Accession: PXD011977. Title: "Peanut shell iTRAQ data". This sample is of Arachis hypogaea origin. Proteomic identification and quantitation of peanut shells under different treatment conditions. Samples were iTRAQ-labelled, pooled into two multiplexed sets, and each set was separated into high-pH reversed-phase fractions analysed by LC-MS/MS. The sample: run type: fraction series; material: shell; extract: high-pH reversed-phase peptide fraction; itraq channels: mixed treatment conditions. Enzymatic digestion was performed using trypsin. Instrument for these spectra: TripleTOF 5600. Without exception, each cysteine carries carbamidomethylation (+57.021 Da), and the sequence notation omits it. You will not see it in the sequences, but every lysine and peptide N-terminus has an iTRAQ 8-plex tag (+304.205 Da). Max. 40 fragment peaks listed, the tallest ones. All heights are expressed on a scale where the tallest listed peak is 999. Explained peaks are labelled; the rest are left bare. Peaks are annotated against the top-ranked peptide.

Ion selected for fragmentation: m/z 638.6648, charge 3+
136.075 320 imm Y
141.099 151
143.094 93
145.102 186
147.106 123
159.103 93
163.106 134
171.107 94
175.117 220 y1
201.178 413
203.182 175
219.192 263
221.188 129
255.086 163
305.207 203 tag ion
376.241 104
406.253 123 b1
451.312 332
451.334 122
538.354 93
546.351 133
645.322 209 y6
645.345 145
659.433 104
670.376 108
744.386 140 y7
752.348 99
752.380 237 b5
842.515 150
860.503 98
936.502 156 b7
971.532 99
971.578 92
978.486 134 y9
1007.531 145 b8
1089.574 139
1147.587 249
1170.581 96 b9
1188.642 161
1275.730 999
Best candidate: TSDSGLAAYVAGQVDR
Probability: 0.90
Lower-ranked matches: none
Mods: only the fixed ones | Molecular formula: C74[13C]7H132N23[15N]O29 | Mass error: -3.7 ppm | Intensity explained: 27% | Bond coverage: 7 of 15 | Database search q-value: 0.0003 | Neutral mass: 1912.973 Da